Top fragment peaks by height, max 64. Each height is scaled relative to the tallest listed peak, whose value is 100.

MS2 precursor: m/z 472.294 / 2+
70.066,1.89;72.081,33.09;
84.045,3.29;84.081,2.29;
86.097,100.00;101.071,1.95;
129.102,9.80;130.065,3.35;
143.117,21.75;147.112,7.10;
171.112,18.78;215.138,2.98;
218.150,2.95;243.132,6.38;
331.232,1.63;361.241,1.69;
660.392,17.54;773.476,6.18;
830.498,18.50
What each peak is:
  147.112 y1
  361.241 y3
  660.392 y6
  773.476 y7
  830.498 y8
  171.112 b2
  129.102 y1-H2O
  143.117 a2
  215.138 internal LT
  243.132 internal EL
  84.045 immonium E-H2O
  84.081 immonium K-NH3
  86.097 immonium L/I
ID: LGLGELTLK - 98%
Modified residues: none
Elemental formula: C43H78N10O13
Monoisotopic mass: 942.5750 Da
Matched intensity: 83%
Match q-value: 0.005
Termini: one end was not made by the enzyme
Order taken from the database: G4-L6, T7-L8

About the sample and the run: This one is from Pseudomonas putida KT2440. Recorded for this sample: strain: PaW85 (KT2440 isogenic); material: whole cells; genotype: wild type; medium: M9 glucose + casamino acids; time: mid-log phase. For digestion, trypsin was used. The mass spectrometer was LTQ Orbitrap XL.